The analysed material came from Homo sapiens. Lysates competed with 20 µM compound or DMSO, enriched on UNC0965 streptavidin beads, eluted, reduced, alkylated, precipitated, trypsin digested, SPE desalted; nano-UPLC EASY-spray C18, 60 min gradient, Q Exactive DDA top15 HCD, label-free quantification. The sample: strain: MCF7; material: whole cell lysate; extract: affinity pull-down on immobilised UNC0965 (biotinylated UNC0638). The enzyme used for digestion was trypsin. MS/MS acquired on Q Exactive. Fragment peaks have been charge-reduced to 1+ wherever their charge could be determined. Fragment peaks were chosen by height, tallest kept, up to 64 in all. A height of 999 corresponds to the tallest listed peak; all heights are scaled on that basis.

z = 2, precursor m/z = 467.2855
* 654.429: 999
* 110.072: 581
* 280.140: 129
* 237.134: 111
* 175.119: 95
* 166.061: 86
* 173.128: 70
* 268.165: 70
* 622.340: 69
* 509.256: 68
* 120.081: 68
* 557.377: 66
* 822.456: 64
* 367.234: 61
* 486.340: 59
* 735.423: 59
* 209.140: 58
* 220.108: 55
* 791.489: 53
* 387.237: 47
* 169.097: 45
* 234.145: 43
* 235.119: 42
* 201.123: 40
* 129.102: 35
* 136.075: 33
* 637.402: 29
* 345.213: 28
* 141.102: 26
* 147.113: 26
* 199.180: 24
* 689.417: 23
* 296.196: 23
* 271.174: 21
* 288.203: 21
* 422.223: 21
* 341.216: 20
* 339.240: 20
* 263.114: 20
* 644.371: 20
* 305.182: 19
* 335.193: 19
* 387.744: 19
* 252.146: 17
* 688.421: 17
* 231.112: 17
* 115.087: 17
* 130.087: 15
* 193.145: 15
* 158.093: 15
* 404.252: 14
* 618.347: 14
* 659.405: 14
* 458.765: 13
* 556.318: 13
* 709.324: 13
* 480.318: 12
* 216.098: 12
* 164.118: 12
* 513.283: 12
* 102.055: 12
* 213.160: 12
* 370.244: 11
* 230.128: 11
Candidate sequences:
* (+43.01)-VHPAVVIR, 90%
Modifications: carbamylation on the N-terminus
Error: +0.9 ppm
Share of listed intensity explained: 63%
Bond coverage: 6 of 7
Source protein: Large ribosomal subunit protein uL14 (RPL23, P62829)
Observed mass: 932.556 Da
Peak identities: 110.072: imm(H), 115.087: a1, 141.102: int. PA-28, 158.093: y1-17, 169.097: int. PA, 175.119: y1, 213.160: int. VI, 235.119: int. HP, 252.146: a2, 268.165: int. PAV, 271.174: y2-17, 280.140: b2, 288.203: y2, 367.234: int. PAVV, 370.244: y3-17, 480.318: int. PAVVI, 486.340: y4, 557.377: y5, 637.402: y6-17, 654.429: y6, 791.489: y7